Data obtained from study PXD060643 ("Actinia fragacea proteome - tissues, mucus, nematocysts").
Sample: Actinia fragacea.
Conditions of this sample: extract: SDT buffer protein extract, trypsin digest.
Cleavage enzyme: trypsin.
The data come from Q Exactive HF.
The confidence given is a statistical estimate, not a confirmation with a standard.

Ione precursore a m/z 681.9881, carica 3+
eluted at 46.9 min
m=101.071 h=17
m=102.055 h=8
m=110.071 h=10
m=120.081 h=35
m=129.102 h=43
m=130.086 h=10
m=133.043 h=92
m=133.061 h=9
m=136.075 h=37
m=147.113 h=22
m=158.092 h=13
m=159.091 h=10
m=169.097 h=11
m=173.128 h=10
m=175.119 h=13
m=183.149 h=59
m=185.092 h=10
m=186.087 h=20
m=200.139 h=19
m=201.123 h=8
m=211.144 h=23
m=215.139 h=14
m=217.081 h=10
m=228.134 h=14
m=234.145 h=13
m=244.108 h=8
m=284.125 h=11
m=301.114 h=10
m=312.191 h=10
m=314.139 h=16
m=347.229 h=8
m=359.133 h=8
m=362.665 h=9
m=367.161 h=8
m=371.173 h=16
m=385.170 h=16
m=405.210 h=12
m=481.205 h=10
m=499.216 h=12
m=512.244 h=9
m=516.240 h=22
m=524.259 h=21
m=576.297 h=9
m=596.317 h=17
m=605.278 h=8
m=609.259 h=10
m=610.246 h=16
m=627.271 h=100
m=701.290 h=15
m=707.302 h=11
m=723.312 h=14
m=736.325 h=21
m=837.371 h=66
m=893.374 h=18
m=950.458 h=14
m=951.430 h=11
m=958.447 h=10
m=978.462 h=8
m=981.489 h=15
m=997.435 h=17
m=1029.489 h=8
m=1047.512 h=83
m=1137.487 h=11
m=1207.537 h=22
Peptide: DPATNQPIC[Carbamidomethyl]PLTC[Carbamidomethyl]NDLSK 0.98
Chemical formula: C84H138N24O31S2
Monoisotopic mass: 2042.9401 Da
Matched intensity: 68%
Observed mass: 2042.942 Da
Order taken from the database: D1-A3, P7-I8, N14-D15
Matched peaks:
* 627.271 = b6
* 133.043 = imm(C(cam))
* 1047.512 = y9
* 837.371 = y7
* 183.149 = int PI-CO
* 129.102 = y1-H2O
* 211.144 = int PI
* 147.113 = y1
* 1207.537 = y10
* 524.259 = y9^2
* 736.325 = y6
* 101.071 = imm(Q)
* 997.435 = b9
* 610.246 = b6-NH3
* 371.173 = int PIC[Carbamidomethyl]
* 385.170 = b4
* 701.290 = int PLTC[Carbamidomethyl]ND
* 950.458 = y8
* 215.139 = int LT
* 234.145 = y2
* 499.216 = b5
* 284.125 = b3
* 169.097 = int PA
* 707.302 = b7-NH3
* 312.191 = int PLT
* 481.205 = b5-H2O
* 173.128 = int LS-CO
* 130.086 = y1-NH3
* 185.092 = a2
* 609.259 = b6-H2O
* 576.297 = y5
* 512.244 = int PATNQ
* 1029.489 = y9-H2O
* 347.229 = y3
* 367.161 = b4-H2O
* 201.123 = int LS